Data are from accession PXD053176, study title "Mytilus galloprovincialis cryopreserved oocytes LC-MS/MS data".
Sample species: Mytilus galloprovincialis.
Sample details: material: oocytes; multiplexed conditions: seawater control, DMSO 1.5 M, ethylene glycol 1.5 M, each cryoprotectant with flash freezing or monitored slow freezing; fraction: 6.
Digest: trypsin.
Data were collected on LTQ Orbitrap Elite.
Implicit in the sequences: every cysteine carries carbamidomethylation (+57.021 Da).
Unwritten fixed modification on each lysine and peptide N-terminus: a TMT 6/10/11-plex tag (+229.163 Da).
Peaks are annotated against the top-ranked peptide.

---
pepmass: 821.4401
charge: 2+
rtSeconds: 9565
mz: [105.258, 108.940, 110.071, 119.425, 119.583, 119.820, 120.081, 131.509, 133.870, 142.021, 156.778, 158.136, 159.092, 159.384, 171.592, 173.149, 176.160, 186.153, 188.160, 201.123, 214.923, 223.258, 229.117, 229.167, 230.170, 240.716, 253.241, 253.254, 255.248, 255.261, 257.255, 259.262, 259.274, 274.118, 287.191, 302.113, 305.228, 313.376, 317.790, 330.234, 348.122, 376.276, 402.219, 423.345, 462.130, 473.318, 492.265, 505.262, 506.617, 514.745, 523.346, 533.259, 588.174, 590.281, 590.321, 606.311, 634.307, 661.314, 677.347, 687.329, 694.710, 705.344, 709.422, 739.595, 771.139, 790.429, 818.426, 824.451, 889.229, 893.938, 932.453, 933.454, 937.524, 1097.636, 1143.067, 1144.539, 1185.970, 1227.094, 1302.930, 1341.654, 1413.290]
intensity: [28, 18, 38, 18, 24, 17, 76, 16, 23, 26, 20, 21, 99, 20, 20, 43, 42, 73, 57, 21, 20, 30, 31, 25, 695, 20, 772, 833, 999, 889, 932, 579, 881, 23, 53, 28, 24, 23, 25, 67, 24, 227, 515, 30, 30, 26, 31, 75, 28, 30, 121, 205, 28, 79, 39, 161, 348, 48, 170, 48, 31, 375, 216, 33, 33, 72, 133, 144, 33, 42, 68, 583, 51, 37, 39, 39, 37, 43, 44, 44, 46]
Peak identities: y1 +K 376.276, y2 +F 523.346, y3 +W 709.422, y4 +D 824.451, b1 +G 287.191, b2 +D 402.219, b3 +M 533.259, b4 +T 634.307, b5 +A 705.344, b6 +I 818.426, b7 +D 933.454, b5-H2O 687.329, a3 505.262, a4 606.311, a5 677.347, a6 790.429, internal DMT 348.122, immonium F 120.081, immonium W 159.092, tag ion 230.170
Call: GDMTAIDWFK
Confidence: firm
Modifications: only the fixed ones | Formula: C70[13C]8H118N14[15N]2O20S | Monoisotopic mass: 1640.8638 Da | Error: +1.1 ppm | Neutral mass: 1640.866 Da | Order not fixed by the main ion series: none